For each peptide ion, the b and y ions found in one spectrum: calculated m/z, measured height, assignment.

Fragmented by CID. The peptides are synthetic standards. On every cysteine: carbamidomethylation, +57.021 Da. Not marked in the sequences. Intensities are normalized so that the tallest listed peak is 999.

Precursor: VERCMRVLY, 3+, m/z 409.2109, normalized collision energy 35
182.081 ... 120 "y1"
295.165 ... 10 "y2"
394.234 ... 30 "y3"
416.699 ... 20 "b6(2+)"
466.234 ... 60 "b7(2+)"
499.257 ... 80 "y7(2+)"
522.776 ... 999 "b8(2+)"
563.778 ... 140 "y8(2+)"

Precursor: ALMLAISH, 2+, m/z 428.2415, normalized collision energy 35
156.077 ... 70 "y1"
185.128 ... 340 "b2"
243.109 ... 240 "y2"
270.661 ... 200 "y5(2+)"
316.169 ... 350 "b3"
336.181 ... 420 "y6(2+)"
356.193 ... 260 "y3"
392.723 ... 40 "y7(2+)"
500.290 ... 220 "b5"
540.314 ... 450 "y5"
613.374 ... 80 "b6"
671.354 ... 999 "y6"
700.406 ... 20 "b7"

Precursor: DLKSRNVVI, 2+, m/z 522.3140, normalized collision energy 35
229.118 ... 30 "b2"
231.170 ... 20 "y2"
407.233 ... 60 "b7(2+)"
408.259 ... 160 "y7(2+)"
444.245 ... 10 "b4"
456.767 ... 410 "b8(2+)"
464.801 ... 999 "y8(2+)"
600.346 ... 20 "b5"
687.415 ... 110 "y6"
813.458 ... 50 "b7"
815.510 ... 30 "y7"
912.526 ... 20 "b8"